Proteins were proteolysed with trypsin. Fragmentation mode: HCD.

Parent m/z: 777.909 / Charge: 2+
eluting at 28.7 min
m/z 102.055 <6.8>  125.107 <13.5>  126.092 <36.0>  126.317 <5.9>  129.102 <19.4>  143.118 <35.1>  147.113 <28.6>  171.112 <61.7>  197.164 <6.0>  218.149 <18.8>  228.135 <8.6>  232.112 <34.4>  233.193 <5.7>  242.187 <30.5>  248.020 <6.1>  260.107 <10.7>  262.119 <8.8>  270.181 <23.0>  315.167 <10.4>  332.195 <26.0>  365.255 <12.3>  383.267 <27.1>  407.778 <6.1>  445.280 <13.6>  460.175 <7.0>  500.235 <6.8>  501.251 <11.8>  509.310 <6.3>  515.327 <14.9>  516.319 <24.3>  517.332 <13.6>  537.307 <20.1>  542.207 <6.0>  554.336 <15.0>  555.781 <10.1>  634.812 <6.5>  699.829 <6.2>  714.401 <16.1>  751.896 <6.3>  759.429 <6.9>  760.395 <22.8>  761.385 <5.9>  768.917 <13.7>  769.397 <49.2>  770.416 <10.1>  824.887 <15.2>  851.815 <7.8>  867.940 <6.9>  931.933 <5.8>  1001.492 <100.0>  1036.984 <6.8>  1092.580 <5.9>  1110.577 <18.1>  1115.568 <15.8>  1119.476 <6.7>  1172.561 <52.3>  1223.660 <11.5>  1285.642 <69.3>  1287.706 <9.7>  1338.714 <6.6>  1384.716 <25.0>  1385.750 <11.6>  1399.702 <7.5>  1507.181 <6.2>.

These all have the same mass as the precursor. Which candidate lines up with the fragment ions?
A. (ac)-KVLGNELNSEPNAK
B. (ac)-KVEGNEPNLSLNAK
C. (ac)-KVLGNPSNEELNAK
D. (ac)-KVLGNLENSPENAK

C
Looking at matched b and y ions, we get 12 for A, 10 for B, 14 for C and 12 for D.

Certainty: 99%
Assignments: 147.11 -> y1; 218.15 -> y2; 332.20 -> y3; 445.28 -> y4; 1001.49 -> y9; 501.25 -> y9++; 1172.56 -> y11; 1285.64 -> y12; 1384.72 -> y13; 171.11 -> b1; 270.18 -> b2; 383.27 -> b3; 554.34 -> b5; 555.78 -> b10++; 129.10 -> y1-H2O; 315.17 -> y3-NH3; 634.81 -> y12-NH3++; 365.26 -> b3-H2O; 537.31 -> b5-NH3; 143.12 -> a1; 242.19 -> a2; 768.92 -> prec-H2O++; 769.40 -> prec-NH3++; 228.14 -> int LN; 102.06 -> imm E